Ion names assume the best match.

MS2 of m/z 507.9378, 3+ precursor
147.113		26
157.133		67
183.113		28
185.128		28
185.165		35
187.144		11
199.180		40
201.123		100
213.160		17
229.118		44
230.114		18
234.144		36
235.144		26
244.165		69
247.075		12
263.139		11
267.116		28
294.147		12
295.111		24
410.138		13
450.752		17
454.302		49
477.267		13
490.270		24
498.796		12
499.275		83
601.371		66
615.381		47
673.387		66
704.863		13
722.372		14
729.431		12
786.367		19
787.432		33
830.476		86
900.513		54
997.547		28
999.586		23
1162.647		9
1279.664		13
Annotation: [(147.113, "y1"), (234.144, "y2"), (477.267, "y4"), (673.387, "y6"), (787.432, "y7"), (900.513, "y8"), (999.586, "y9"), (1162.647, "y10"), (704.863, "y12²⁺"), (229.118, "b2"), (201.123, "a2"), (410.138, "internal-DMY")]
Matches:
1) LDMYVLNPVKDSK, 99%
Mods: none; Elemental formula: C68H112N16O21S; Error: +0.5 ppm; Share of listed intensity explained: 32%; Bonds covered: 10 of 12; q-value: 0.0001; Protein match: Microtubule-associated protein 1A (Map1a, Q9QYR6); Organism: Mus musculus

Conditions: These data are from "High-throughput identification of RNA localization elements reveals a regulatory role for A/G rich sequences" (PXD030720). The sample was obtained from Mus musculus. Experimental condition: material: RNA pull-down eluate from differentiated neuronal cell lysate; extract: desthiobiotinylated RNA affinity purification. Protease: trypsin. Mass spectrometer: Q Exactive HF. The software merged each recognised isotope cluster into one peak at charge 1.